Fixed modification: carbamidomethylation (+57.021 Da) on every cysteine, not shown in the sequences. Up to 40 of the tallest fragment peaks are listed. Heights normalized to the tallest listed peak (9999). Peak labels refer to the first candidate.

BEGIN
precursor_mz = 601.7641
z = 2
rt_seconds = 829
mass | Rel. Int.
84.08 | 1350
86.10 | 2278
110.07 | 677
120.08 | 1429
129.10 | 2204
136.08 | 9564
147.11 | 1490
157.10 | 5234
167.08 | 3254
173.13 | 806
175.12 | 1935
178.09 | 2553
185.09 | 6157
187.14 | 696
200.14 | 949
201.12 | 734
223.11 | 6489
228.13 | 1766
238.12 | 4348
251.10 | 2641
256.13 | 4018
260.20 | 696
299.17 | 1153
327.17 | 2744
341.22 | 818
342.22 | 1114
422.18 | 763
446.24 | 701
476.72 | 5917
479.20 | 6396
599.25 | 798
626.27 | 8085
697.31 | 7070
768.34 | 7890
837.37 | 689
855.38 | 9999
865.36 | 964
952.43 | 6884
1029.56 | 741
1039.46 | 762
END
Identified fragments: 175.12: y1, 422.18: y3, 479.20: y4, 626.27: y5, 697.31: y6, 768.34: y7, 855.38: y8, 952.43: y9, 476.72: y9²⁺, 1039.46: y10, 251.10: b2, 837.37: y8-H2O, 223.11: a2, 157.10: internal SP-CO, 167.08: internal SP-H2O, 185.09: internal SP, 238.12: internal PSA-H2O, 256.13: internal PSA, 327.17: internal PSAA, 120.08: F immonium, 136.08: Y immonium
Interpretation: YSPSAAFGSCR - almost certain, 99%
Elemental formula: C51H75N15O17S
Calculated monoisotopic mass: 1201.5186 Da
Mass error: -4.1 ppm
Backbone bonds with an ion: 9 of 10
Taxon: Tepidanaerobacter acetatoxydans
Observed mass: 1201.514 Da
Stretches of unproven order: S9-C10

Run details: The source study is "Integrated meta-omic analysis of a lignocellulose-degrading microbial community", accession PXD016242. Sample details: organism: SEM1b microbial consortium (Ruminiclostridium thermocellum, Coprothermobacter proteolyticus, Methanothermobacter thermautotrophicus and others); material: cells from culture; medium: spruce cellulose medium; time: 18 h. Proteins were subjected to digestion with trypsin. Acquired on Q Exactive with HCD.